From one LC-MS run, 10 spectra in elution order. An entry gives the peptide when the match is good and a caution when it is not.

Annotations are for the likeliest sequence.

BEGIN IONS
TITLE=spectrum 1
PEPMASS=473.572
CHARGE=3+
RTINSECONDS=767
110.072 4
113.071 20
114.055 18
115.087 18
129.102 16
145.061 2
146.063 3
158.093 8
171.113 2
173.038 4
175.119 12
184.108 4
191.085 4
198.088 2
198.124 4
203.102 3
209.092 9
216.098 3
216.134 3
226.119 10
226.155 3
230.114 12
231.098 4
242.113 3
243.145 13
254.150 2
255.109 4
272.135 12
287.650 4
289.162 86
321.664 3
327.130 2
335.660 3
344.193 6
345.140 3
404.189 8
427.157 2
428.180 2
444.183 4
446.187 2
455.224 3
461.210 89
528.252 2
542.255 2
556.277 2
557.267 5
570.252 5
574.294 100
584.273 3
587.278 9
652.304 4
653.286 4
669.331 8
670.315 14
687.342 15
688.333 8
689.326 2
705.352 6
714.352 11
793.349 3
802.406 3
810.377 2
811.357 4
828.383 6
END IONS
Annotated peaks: 113.07 = b2-H2O²⁺ | 158.09 = y1-NH3 | 171.11 = int(LG) | 175.12 = y1 | 203.10 = int(TE-CO) | 226.12 = b2-NH3 | 231.10 = int(TE) | 243.15 = b2 | 272.14 = y2-NH3 | 287.65 = y5²⁺ | 289.16 = y2 | 344.19 = b3 | 404.19 = y3 | 444.18 = y4-NH3 | 455.22 = b4-H2O | 461.21 = y4 | 557.27 = y5-NH3 | 570.25 = b5-H2O | 574.29 = y5 | 828.38 = b7-NH3
Peptide call: NKTEN(deam)TRLGDNR
Est. probability: 55%
Close rivals: NKTENTRLGDNR isolated at M+1, 30%
Deamidation and a 13C precursor both add about 1 Da.

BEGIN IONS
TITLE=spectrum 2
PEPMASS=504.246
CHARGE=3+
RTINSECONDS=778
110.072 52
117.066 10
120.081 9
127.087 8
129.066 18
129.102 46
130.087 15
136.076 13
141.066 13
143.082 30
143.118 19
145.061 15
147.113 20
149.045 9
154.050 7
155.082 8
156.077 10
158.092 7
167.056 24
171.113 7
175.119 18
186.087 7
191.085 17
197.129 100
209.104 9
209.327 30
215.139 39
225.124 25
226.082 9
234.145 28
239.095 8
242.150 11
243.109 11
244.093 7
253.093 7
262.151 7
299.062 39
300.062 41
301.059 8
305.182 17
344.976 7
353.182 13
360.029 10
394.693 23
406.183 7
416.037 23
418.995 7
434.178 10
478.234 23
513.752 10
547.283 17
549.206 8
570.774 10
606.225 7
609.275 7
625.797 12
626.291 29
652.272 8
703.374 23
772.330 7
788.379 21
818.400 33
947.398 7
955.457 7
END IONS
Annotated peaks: 110.07 = H immonium | 129.10 = y1-H2O | 130.09 = y1-NH3 | 147.11 = y1 | 215.14 = a2 | 225.12 = b2-H2O | 234.15 = y2 | 305.18 = y3 | 353.18 = b3-H2O | 478.23 = y9²⁺ | 513.75 = y10²⁺ | 547.28 = y5 | 570.77 = y11²⁺ | 625.80 = y12-H2O²⁺ | 626.29 = y12-NH3²⁺ | 703.37 = y7 | 818.40 = y8 | 955.46 = y9
Peptide call: ELQNAHN(deam)GVNQASK
Est. probability: 99%

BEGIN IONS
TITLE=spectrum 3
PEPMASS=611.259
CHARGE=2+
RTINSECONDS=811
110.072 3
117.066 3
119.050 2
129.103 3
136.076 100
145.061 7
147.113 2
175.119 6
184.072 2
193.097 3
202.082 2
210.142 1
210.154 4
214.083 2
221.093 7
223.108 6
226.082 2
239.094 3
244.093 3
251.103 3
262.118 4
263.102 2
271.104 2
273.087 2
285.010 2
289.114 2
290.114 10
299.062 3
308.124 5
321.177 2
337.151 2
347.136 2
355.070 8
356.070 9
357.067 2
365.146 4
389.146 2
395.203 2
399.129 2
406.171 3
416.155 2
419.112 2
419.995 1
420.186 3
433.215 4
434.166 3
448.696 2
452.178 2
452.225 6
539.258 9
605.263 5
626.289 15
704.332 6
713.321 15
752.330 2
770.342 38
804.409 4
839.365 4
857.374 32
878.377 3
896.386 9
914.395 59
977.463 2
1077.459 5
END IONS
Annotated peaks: 117.07 = a2 | 136.08 = Y immonium | 145.06 = b2 | 175.12 = y1 | 184.07 = int(GSG-H2O) | 193.10 = int(YG-CO) | 202.08 = int(GSG) | 221.09 = int(YG) | 223.11 = int(SY-CO) | 251.10 = int(SY) | 289.11 = int(GSGS) | 290.11 = b3-H2O | 308.12 = b3 | 337.15 = a4 | 347.14 = b4-H2O | 365.15 = b4 | 395.20 = y3 | 420.19 = y9-H2O²⁺ | 434.17 = b5-H2O | 448.70 = y10-H2O²⁺ | 452.18 = b5 | 452.23 = y4 | 539.26 = y5 | 626.29 = y6 | 713.32 = y7 | 752.33 = y8-H2O | 770.34 = y8 | 839.37 = y9-H2O | 857.37 = y9 | 896.39 = y10-H2O | 914.40 = y10 | 1077.46 = y11
Peptide call: GSYGSGSSSGGYR
Est. probability: 99%

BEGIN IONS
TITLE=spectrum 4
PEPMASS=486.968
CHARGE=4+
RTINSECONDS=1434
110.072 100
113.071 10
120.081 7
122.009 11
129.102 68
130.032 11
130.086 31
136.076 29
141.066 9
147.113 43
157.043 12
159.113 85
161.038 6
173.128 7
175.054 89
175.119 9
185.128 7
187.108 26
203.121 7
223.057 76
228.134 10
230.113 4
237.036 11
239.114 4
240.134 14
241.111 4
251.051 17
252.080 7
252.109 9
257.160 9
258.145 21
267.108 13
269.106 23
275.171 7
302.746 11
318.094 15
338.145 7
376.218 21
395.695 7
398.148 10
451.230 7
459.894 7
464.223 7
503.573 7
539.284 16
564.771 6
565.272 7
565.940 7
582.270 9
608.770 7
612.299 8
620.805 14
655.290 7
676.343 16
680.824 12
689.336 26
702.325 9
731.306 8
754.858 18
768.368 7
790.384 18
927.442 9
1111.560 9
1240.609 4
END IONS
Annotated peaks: 110.07 = H immonium | 129.10 = y1-H2O | 130.09 = y1-NH3 | 136.08 = Y immonium | 147.11 = y1 | 159.11 = int(SV-CO) | 185.13 = int(AL) | 187.11 = int(SV) | 223.06 = a2 | 230.11 = int(TQ) | 237.04 = int(C(mmts)S) | 239.11 = int(HE-CO) | 241.11 = int(MH-CO) | 251.05 = b2 | 252.11 = int(HN) | 257.16 = y2-H2O | 258.15 = y2-NH3 | 267.11 = int(HE) | 269.11 = int(MH) | 275.17 = y2 | 338.15 = int(HEA) | 376.22 = y3 | 395.70 = y6²⁺ | 398.15 = int(MHE) | 451.23 = int(HEAL) | 459.89 = y11³⁺ | 464.22 = y7²⁺ | 503.57 = y12³⁺ | 539.28 = y4 | 612.30 = y10-NH3²⁺ | 620.81 = y10²⁺ | 676.34 = y5 | 680.82 = y11-NH3²⁺ | 689.34 = y11²⁺ | 754.86 = y12²⁺ | 790.38 = y6 | 927.44 = y7 | 1111.56 = y9 | 1240.61 = y10
Peptide call: TC(mmts)SVMHEALHNHYTQK
Est. probability: 99%

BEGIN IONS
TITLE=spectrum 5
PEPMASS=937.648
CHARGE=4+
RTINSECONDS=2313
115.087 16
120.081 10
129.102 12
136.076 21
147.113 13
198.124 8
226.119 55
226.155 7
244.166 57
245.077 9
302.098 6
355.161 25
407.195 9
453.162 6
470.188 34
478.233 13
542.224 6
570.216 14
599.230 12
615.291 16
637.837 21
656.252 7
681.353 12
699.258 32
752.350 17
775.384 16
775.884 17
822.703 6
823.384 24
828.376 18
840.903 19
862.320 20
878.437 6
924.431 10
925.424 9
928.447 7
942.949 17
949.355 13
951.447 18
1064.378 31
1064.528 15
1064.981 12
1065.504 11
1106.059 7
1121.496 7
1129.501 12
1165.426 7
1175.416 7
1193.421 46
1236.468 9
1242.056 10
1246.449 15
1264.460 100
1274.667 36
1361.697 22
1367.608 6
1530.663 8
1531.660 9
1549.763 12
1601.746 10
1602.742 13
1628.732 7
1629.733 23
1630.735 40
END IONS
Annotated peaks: 120.08 = F immonium | 129.10 = y1-H2O | 136.08 = Y immonium | 147.11 = y1 | 198.12 = int(PQ-CO) | 226.12 = int(PQ) | 245.08 = int(DE) | 302.10 = int(DEG) | 355.16 = int(PQE) | 407.20 = y3 | 470.19 = int(PQED) | 478.23 = y4 | 570.22 = b5 | 599.23 = int(PQEDE) | 615.29 = y5 | 637.84 = y11²⁺ | 656.25 = int(PQEDEG) | 681.35 = y12²⁺ | 699.26 = b6 | 752.35 = y6 | 775.38 = y14²⁺ | 775.88 = y14²⁺+i | 823.38 = y7 | 828.38 = y22³⁺ | 840.90 = y15²⁺ | 862.32 = b7 | 942.95 = y17²⁺ | 949.36 = b8 | 951.45 = y8 | 1064.38 = b9 | 1064.53 = y9 | 1064.98 = y19²⁺ | 1129.50 = y20²⁺ | 1165.43 = a10 | 1175.42 = b10-H2O | 1193.42 = b10 | 1236.47 = a11 | 1242.06 = y22²⁺ | 1246.45 = b11-H2O | 1264.46 = b11 | 1274.67 = y11 | 1361.70 = y12 | 1549.76 = y14
Peptide call: SSEEHEYSDEAPQEDEGFMGMSPLLQAHHAMEK isolated at M+1
Est. probability: 99%

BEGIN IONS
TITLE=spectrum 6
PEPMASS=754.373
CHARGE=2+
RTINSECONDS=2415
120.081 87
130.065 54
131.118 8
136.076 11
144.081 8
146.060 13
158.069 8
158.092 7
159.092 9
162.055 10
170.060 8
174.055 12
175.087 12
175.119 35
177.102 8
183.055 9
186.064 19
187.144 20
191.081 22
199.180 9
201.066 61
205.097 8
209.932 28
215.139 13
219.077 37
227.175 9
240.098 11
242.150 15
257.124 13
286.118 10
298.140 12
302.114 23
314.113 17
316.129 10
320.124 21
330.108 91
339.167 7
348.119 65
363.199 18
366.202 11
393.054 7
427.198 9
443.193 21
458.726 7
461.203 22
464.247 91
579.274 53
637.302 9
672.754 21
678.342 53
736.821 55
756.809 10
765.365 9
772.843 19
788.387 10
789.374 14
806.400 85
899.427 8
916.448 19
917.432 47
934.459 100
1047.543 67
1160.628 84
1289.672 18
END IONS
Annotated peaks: 199.18 = int(LI-CO) | 227.18 = int(LI) | 443.19 = b4-H2O | 458.73 = y8-H2O²⁺ | 916.45 = y8-H2O | 917.43 = y8-NH3 | 934.46 = y8 | 1047.54 = y9 | 1160.63 = y10 | 1289.67 = y11
Peptide call: MST(fo)LISDPLDIM(ox)K
Est. probability: 40%

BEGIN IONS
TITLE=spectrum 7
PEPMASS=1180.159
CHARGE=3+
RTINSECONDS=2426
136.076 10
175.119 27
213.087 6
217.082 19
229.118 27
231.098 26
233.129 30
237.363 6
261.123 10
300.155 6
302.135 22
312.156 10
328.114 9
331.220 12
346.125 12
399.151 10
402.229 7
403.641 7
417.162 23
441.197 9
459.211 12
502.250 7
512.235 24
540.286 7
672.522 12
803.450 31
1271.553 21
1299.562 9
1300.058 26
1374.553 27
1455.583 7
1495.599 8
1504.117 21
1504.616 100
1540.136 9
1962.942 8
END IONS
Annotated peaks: 136.08 = Y immonium | 175.12 = y1 | 213.09 = int(TE-H2O) | 217.08 = int(DT) | 229.12 = b2 | 231.10 = int(TE) | 233.13 = int(PY-CO) | 261.12 = int(PY) | 302.14 = int(TEA) | 312.16 = b3-H2O | 328.11 = int(DTE-H2O) | 331.22 = y2 | 346.13 = int(DTE) | 402.23 = y6²⁺ | 417.16 = int(DTEA) | 441.20 = b4-H2O | 459.21 = b4 | 512.24 = b5-H2O | 540.29 = y4-NH3 | 803.45 = y6 | 1271.55 = y24²⁺ | 1300.06 = y25²⁺ | 1374.55 = y26²⁺ | 1495.60 = y28-H2O²⁺ | 1504.62 = y28²⁺ | 1540.14 = y29²⁺
Peptide call: LDTEAPYC(mmts)GPSSYN(deam)QGQESGAGC(mmts)GPGDVFPERR isolated at M+1
Est. probability: 45%
Close rivals: LDTEAPYC(mmts)GPSSYNQGQ(deam)ESGAGC(mmts)GPGDVFPERR isolated at M+1, 15%; LDTEAPYC(mmts)GPSSYNQ(deam)GQESGAGC(mmts)GPGDVFPERR isolated at M+1, 15%; LDTEAPYC(mmts)GPSSYNQGQESGAGC(mmts)GPGDVFPERR isolated at M+2, 15%
Deamidation and a 13C precursor both add about 1 Da.

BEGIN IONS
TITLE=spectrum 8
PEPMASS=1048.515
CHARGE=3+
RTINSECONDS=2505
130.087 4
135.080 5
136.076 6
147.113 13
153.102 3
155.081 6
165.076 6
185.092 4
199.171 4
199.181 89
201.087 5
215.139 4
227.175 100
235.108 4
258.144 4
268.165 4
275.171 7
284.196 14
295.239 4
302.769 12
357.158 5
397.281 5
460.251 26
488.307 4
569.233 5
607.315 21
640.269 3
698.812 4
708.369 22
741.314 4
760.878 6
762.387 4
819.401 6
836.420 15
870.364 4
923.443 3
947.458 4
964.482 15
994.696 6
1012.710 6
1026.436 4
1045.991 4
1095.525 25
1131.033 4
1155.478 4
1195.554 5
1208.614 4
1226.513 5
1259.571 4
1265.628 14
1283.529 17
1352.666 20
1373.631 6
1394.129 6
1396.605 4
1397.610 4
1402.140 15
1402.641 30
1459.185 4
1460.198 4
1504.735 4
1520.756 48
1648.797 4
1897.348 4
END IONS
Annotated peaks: 130.09 = y1-NH3 | 147.11 = y1 | 155.08 = int(GP) | 199.18 = a2 | 227.18 = b2 | 258.14 = y2-NH3 | 268.17 = int(IGP) | 275.17 = y2 | 284.20 = int(LIG) | 357.16 = int(PMQ) | 397.28 = b4 | 460.25 = y4 | 607.32 = y5 | 708.37 = y6 | 760.88 = y14²⁺ | 819.40 = y7-NH3 | 836.42 = y7 | 947.46 = y8-NH3 | 964.48 = y8 | 1095.53 = y9 | 1131.03 = y21²⁺ | 1195.55 = y22²⁺ | 1208.61 = y10 | 1265.63 = y11 | 1352.67 = y12 | 1373.63 = y25²⁺ | 1402.14 = y26²⁺ | 1402.64 = y26²⁺+i | 1520.76 = y14 | 1648.80 = y15
Peptide call: LLIGPMQETASSHEQPASGLMQQTFGQQK isolated at M+1
Est. probability: 99%

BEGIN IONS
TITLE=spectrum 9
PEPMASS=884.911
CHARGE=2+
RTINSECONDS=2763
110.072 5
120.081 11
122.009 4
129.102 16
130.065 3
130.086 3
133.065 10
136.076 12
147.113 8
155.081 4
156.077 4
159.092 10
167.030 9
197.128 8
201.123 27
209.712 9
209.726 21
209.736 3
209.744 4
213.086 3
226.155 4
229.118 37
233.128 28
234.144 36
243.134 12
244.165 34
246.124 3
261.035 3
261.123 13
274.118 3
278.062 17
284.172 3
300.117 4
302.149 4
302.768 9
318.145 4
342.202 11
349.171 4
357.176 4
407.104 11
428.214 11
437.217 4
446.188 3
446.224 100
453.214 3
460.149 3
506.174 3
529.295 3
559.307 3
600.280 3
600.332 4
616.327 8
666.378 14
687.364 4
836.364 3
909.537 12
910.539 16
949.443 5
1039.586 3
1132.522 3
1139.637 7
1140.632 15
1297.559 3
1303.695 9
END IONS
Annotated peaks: 129.10 = y1-H2O | 130.09 = y1-NH3 | 147.11 = y1 | 201.12 = a2 | 229.12 = b2 | 234.14 = y2 | 278.06 = int(C(mmts)AG) | 300.12 = int(PDS) | 342.20 = b3 | 349.17 = y3 | 357.18 = int(LEN) | 428.21 = y4-H2O | 446.22 = y4 | 559.31 = y5 | 616.33 = y6 | 687.36 = y7 | 836.36 = y8 | 949.44 = y9 | 1297.56 = y12
Peptide call: DLLENSM(ox)LC(mmts)AGIPDSK isolated at M+1
Est. probability: 90%

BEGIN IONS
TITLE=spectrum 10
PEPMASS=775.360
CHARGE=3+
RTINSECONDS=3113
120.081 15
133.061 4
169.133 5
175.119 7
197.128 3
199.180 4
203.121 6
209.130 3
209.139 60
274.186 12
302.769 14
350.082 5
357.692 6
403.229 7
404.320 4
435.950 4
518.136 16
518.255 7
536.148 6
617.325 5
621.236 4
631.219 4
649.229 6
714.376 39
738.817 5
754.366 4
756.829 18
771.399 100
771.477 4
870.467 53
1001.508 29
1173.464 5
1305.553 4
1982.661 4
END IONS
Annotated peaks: 169.13 = int(PV-CO) | 175.12 = y1 | 197.13 = int(PV) | 274.19 = y2 | 350.08 = int(C(mmts)EA) | 357.69 = y6²⁺ | 403.23 = y3 | 518.14 = b5-H2O | 518.26 = y4 | 536.15 = b5 | 617.33 = y5 | 621.24 = a6 | 631.22 = b6-H2O | 649.23 = b6 | 714.38 = y6 | 754.37 = y7-NH3 | 771.40 = y7 | 870.47 = y8 | 1001.51 = y9
Peptide call: EGC(mmts)EAIVDTGTSLMVGPVDEVR isolated at M+1
Est. probability: 99%

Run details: Organisms in this study: Caenorhabditis elegans and Homo sapiens. Anti-HA co-immunoprecipitation proteomics to find interaction partners of the membrane fluidity regulators AdipoR2 (HA-tagged, stably expressed in HEK293 cells, with or without palmitic acid) and its C. elegans homolog PAQR-2 (endogenously HA-tagged). Tagged samples were compared with untagged controls in two independent rounds per organism. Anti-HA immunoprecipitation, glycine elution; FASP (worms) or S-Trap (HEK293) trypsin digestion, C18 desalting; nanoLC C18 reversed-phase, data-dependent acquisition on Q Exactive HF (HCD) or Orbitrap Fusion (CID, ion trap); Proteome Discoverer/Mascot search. Sample details: strain: HEK293; material: cells; genotype: HA::AdipoR2 stable expression; extract: anti-HA immunoprecipitate; method: Q Exactive HF, HCD. Protein cleavage by trypsin. Fragmentation was done with HCD.